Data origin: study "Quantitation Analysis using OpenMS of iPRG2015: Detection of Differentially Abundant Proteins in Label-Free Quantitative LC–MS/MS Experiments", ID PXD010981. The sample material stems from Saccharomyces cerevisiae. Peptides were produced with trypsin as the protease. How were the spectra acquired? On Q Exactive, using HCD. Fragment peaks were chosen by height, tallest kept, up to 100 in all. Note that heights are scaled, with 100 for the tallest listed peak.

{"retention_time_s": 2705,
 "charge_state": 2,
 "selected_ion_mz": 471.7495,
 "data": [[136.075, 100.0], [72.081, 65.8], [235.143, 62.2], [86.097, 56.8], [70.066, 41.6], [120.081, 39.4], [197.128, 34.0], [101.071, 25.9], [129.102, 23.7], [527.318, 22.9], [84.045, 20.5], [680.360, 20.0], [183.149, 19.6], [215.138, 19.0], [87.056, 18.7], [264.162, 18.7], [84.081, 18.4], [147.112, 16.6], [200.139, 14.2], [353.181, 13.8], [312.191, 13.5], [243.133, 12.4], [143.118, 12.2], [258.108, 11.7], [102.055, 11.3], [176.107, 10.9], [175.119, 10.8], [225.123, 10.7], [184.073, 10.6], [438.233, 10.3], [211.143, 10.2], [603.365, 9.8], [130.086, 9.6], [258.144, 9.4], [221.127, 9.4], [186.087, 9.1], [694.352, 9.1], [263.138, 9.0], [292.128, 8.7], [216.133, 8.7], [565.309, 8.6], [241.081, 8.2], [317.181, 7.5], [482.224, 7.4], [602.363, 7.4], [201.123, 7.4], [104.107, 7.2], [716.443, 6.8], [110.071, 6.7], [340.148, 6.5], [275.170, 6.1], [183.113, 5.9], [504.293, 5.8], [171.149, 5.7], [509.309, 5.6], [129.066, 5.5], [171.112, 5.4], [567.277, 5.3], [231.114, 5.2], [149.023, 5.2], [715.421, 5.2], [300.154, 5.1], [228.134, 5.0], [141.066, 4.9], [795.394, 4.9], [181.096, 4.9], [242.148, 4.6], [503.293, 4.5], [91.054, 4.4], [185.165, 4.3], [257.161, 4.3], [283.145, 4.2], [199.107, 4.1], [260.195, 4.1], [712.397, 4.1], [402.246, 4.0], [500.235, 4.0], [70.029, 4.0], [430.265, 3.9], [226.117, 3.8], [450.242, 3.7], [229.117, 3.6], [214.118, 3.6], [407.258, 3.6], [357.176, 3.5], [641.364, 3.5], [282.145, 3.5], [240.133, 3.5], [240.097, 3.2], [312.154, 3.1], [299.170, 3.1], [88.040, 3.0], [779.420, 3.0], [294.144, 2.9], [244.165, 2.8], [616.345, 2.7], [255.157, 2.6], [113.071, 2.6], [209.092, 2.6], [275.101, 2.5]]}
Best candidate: YVLEYQK (prob. 0.99)
PTMs: none
Theoretical neutral mass: 941.4858 Da
Intensity explained: 42%
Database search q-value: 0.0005
Source protein: Ubiquitin carboxyl-terminal hydrolase 2 (UBP2, Q01476)
Residues: 763-769
Protein's organism: Saccharomyces cerevisiae
Precursor neutral mass: 941.484 Da
Order not fixed by the main ion series: Y1-V2
Annotated peaks:
imm Y 136.075
imm V 72.081
a2+ 235.143
imm L/I 86.097
imm Q 101.071
y1-H2O+ 129.102
imm E-H2O 84.045
y5+ 680.360
imm K-NH3 84.081
y1+ 147.112
imm E 102.055
y3+ 438.233
y1-NH3+ 130.086
y2-NH3+ 258.144
b2+ 263.138
y2+ 275.170
y4+ 567.277
y2-H2O+ 257.161